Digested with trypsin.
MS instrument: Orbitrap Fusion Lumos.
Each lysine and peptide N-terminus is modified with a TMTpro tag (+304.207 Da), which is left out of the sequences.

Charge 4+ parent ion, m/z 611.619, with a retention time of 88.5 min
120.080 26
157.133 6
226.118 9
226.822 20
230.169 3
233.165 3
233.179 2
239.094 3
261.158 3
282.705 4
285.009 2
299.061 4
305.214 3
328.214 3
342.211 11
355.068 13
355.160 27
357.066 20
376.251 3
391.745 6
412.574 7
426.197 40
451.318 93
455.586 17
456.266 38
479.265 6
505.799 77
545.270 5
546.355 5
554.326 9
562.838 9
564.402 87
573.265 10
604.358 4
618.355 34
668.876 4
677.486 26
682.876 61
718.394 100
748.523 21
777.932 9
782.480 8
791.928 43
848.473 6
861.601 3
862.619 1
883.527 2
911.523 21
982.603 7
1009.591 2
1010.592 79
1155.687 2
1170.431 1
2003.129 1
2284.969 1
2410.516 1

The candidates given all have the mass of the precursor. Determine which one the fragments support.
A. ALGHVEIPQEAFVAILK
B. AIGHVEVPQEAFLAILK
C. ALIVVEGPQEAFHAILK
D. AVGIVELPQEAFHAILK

B = AIGHVEVPQEAFLAILK.

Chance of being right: 0.99
Fragment annotation:
ion	m/z
immonium F	120.08
PQ internal	226.12
FL-CO internal	233.17
FL internal	261.16
y2++	282.71
cleaved tag	305.21
b4++	342.21
PQE internal	355.16
b1	376.25
b5++	391.75
PQEA internal	426.20
y1	451.32
b6++	456.27
b7++	505.80
b3	546.36
b8++	554.33
y2	564.40
PQEAF internal	573.27
b9++	618.36
y3	677.49
b10++	682.88
b11++	718.39
y4	748.52
b5	782.48
b12++	791.93
b13++	848.47
y5	861.60
a6	883.53
b6	911.52
a7	982.60
b7	1010.59